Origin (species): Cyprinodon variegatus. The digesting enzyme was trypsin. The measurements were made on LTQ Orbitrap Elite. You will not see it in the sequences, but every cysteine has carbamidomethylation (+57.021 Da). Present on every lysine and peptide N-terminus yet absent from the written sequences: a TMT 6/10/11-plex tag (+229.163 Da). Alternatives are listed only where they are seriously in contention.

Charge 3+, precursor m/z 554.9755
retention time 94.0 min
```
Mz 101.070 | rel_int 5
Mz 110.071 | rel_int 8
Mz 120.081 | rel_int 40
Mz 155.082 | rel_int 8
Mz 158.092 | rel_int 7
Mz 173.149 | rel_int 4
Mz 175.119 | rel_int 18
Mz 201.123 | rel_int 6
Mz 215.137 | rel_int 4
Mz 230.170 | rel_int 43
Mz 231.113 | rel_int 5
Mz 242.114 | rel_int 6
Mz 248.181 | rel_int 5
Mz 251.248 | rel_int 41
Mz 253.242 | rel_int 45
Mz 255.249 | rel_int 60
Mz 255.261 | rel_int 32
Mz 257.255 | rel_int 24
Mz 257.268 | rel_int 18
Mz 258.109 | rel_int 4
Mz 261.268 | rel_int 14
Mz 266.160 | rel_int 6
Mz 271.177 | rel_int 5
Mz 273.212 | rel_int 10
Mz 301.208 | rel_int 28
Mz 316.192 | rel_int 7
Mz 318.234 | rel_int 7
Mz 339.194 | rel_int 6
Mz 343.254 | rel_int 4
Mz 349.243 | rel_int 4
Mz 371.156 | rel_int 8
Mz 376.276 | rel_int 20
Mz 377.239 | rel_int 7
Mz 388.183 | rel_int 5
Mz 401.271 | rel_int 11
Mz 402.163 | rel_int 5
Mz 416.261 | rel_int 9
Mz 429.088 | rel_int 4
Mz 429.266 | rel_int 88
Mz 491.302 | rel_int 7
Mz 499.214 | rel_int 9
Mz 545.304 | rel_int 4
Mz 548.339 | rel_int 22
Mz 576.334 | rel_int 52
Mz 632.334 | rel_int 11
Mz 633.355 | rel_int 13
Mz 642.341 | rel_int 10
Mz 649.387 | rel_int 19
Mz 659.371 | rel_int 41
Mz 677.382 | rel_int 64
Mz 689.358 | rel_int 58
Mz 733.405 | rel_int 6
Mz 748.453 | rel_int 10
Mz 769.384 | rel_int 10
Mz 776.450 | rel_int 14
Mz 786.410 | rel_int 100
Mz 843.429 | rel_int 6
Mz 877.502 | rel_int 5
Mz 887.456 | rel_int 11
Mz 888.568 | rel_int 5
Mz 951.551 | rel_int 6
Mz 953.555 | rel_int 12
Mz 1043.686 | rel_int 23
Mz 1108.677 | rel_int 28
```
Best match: AQFTVTPGSEQIR [high]
Mods: only the fixed ones
Elemental formula: C70[13C]4H120N19[15N]O23
Theoretical neutral mass: 1661.8940 Da
Error: +6.4 ppm
Matched intensity: 62%
Bond coverage: 11 of 12
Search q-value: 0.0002
Order not fixed by the main ion series: Q11-I12
Labelled peaks: 101.07 -> Q immonium | 120.08 -> F immonium | 155.08 -> internal-PG | 158.09 -> y1-NH3 | 175.12 -> y1 | 201.12 -> internal-TV | 230.17 -> intact tag | 242.11 -> internal-PGS | 258.11 -> internal-EQ | 271.18 -> y2-NH3 | 273.21 -> a1 | 301.21 -> b1 | 371.16 -> internal-PGSE | 401.27 -> a2 | 402.16 -> internal-GSEQ | 416.26 -> y3 | 429.27 -> b2 | 499.21 -> internal-PGSEQ | 545.30 -> y4 | 548.34 -> a3 | 576.33 -> b3 | 632.33 -> y5 | 649.39 -> a4 | 659.37 -> b4-H2O | 677.38 -> b4 | 689.36 -> y6 | 748.45 -> a5 | 769.38 -> y7-NH3 | 776.45 -> b5 | 786.41 -> y7 | 877.50 -> b6 | 887.46 -> y8